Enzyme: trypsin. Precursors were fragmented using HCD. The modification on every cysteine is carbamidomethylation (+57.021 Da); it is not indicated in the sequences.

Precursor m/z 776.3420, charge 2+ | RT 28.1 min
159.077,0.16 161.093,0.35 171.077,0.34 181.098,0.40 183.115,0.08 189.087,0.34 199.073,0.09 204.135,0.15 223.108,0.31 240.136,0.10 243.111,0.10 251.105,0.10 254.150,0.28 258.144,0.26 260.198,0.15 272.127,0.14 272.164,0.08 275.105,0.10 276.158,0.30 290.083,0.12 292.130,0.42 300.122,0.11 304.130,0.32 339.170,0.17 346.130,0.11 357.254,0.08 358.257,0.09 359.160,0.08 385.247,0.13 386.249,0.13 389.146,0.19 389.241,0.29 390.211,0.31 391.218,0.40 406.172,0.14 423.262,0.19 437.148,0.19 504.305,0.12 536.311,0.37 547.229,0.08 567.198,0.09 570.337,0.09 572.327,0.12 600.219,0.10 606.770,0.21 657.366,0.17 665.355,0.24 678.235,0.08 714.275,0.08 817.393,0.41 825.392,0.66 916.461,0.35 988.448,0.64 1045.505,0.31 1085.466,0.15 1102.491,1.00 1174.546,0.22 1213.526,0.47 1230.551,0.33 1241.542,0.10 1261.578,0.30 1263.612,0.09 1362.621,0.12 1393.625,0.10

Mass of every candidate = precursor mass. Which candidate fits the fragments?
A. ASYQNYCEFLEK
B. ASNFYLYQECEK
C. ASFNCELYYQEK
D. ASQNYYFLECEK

It's A: ASYQNYCEFLEK. Count of matched b and y ions: 10 for A, 3 for B, 3 for C and 5 for D.

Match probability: 0.99
Peaks accounted for: 159.077 = b2 | 258.144 = y2-18 | 276.158 = y2 | 304.130 = b3-18 | 389.241 = y3 | 406.172 = internal YQN | 536.311 = y4 | 600.219 = internal YCEF | 606.770 = y9-18^2 | 665.355 = y5 | 825.392 = y6 | 988.448 = y7 | 1085.466 = y8-17 | 1102.491 = y8 | 1213.526 = y9-17 | 1230.551 = y9 | 1393.625 = y10